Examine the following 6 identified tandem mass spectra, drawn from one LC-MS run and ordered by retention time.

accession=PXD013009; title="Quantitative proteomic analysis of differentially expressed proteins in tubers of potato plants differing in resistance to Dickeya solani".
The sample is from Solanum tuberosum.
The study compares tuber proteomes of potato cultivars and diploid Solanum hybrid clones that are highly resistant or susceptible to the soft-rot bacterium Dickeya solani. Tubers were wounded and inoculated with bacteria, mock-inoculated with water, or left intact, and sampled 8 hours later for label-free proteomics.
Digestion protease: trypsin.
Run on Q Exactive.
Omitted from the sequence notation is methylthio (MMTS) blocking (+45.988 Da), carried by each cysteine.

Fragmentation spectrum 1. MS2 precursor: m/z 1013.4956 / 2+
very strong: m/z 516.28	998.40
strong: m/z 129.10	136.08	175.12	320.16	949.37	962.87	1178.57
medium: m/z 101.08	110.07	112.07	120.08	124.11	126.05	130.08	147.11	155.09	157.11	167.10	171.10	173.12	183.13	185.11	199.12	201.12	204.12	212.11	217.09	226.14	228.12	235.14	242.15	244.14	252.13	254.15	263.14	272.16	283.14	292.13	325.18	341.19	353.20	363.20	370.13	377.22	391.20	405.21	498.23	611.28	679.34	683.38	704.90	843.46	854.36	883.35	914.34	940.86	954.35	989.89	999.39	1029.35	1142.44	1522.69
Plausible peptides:
- VYGAISEQPSSDLYPNASK | high, 90%
Monoisotopic mass: 2024.9691 Da
Backbone bonds with an ion: 7 of 18
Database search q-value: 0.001
Order not fixed by the main ion series: V1-Y2, S6-Q8, P9-L13, P15-K19
Fragment annotation: 129.10: y1-H2O, 136.08: imm(Y), 235.14: a2, 263.14: b2, 283.14: internal-PNA, 292.13: internal-YGA, 320.16: b3, 363.20: a4, 391.20: b4, 405.21: internal-YGAI, 516.28: y5, 679.34: y6, 1178.57: y11, 1522.69: y14

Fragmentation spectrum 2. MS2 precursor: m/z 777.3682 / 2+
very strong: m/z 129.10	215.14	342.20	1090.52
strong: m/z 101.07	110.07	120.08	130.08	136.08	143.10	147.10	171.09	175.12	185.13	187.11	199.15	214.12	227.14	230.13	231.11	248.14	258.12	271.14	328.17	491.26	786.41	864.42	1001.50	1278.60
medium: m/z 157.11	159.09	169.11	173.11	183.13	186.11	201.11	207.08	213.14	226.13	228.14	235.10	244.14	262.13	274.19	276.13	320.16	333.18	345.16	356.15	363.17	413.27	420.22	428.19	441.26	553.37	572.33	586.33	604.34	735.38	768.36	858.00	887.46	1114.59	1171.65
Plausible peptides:
- QFSTPEEMLAGTSR | very high, 99%
Monoisotopic mass: 1552.7192 Da
Backbone bonds with an ion: 9 of 13
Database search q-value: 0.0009
Species: Solanum tuberosum
Order not fixed by the main ion series: Q1-F2, P5-E6, G11-S13
Fragment annotation: 120.08: imm(F), 175.12: y1, 244.14: y2-H2O, 248.14: a2, 258.12: b2-H2O, 276.13: b2, 345.16: b3-H2O, 363.17: b3, 420.22: y4, 491.26: y5, 586.33: y6-H2O, 604.34: y6, 735.38: y7, 768.36: precursor-H2O²⁺, 864.42: y8, 1090.52: y10, 1278.60: y12

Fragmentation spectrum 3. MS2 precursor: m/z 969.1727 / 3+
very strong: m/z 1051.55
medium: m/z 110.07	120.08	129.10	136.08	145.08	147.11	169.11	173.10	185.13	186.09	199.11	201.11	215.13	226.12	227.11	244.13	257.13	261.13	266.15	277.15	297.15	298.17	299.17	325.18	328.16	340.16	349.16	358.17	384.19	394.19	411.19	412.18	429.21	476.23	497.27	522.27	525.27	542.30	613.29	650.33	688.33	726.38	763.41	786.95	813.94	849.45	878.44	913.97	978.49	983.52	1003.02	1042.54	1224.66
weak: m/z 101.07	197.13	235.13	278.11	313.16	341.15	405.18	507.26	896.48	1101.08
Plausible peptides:
- TAANAIYVPPAQQGAIDLQSGILHAEEK | very high, 99%
Monoisotopic mass: 2904.4981 Da
Backbone bonds with an ion: 14 of 27
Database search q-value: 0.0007
Species: Solanum tuberosum
Order not fixed by the main ion series: T1-A3, P10-D17, L18-Q19, G21-I22, A25-E27
Fragment annotation: 110.07: imm(H), 136.08: imm(Y), 147.11: y1, 185.13: internal-AI, 226.12: b3-H2O, 244.13: b3, 299.17: internal-NAI, 328.16: internal-AQQ, 340.16: b4-H2O, 341.15: b4-NH3, 358.17: b4, 411.19: b5-H2O, 412.18: b5-NH3, 429.21: b5, 476.23: y4, 522.27: internal-PPAQQ, 525.27: b6-NH3, 542.30: b6, 613.29: y5, 688.33: b7-NH3, 726.38: y6, 896.48: y8, 983.52: y9, 1003.02: y19²⁺, 1042.54: y20-H2O²⁺, 1051.55: y20²⁺, 1101.08: y21²⁺, 1224.66: y11

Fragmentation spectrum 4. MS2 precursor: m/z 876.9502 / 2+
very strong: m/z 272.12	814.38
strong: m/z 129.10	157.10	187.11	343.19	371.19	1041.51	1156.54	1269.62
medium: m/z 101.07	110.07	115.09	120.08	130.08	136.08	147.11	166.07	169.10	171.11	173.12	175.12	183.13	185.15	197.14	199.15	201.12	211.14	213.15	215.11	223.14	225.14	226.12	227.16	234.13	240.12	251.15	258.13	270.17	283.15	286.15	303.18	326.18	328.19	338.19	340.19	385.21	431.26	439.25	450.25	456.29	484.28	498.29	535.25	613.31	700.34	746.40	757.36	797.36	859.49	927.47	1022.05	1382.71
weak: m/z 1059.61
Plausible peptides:
- GVDVILDNIGGSYFQR | very high, 99%
Monoisotopic mass: 1751.8842 Da
Backbone bonds with an ion: 14 of 15
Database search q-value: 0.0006
Species: Solanum tuberosum
Order not fixed by the main ion series: G1-V2
Fragment annotation: 120.08: imm(F), 129.10: a2, 136.08: imm(Y), 157.10: b2, 175.12: y1, 272.12: b3, 286.15: y2-NH3, 303.18: y2, 328.19: internal-DVI, 371.19: b4, 450.25: y3, 456.29: a5, 484.28: b5, 613.31: y4, 700.34: y5, 757.36: y6, 797.36: y7-NH3, 814.38: y7, 927.47: y8, 1041.51: y9, 1156.54: y10, 1269.62: y11, 1382.71: y12

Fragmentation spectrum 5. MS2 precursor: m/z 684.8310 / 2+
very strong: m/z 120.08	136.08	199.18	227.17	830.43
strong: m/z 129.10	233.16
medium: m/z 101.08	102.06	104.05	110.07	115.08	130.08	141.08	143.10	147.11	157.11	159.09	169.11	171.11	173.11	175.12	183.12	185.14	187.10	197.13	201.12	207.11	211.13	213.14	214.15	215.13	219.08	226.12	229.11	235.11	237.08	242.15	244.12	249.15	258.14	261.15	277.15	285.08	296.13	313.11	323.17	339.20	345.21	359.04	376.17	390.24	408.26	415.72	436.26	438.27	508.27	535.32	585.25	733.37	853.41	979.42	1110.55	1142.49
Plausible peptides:
- LLYCPPQLVCK | high, 90%
Monoisotopic mass: 1367.6474 Da
Backbone bonds with an ion: 4 of 10
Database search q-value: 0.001
Order not fixed by the main ion series: P6-K11
Fragment annotation: 136.08: imm(Y), 199.18: a2, 227.17: b2, 323.17: internal-PPQ, 339.20: internal-PQL, 390.24: b3, 415.72: y7²⁺, 436.26: internal-PPQL, 438.27: internal-PQLV, 535.32: internal-PPQLV, 733.37: y6, 830.43: y7, 979.42: y8, 1142.49: y9

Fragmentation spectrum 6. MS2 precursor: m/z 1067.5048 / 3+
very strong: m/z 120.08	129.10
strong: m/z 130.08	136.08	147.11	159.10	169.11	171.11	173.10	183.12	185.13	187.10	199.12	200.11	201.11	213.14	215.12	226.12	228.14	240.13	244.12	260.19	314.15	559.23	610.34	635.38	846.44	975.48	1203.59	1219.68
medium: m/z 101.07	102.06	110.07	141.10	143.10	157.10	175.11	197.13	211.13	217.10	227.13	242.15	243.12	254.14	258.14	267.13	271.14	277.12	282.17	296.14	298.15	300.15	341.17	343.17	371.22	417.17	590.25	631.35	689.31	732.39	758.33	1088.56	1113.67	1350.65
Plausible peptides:
- DKDAEPSEFEVSVAQAFFDLENTNQELK | high, 90%
Monoisotopic mass: 3199.4833 Da
Backbone bonds with an ion: 9 of 27
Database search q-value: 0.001
Order not fixed by the main ion series: D1-E5, P6-F17, N24-E26, L27-K28
Fragment annotation: 120.08: imm(F), 226.12: b2-H2O, 260.19: y2, 271.14: internal-AQA, 559.23: b5, 631.35: y5, 732.39: y6, 846.44: y7, 975.48: y8, 1088.56: y9, 1203.59: y10, 1350.65: y11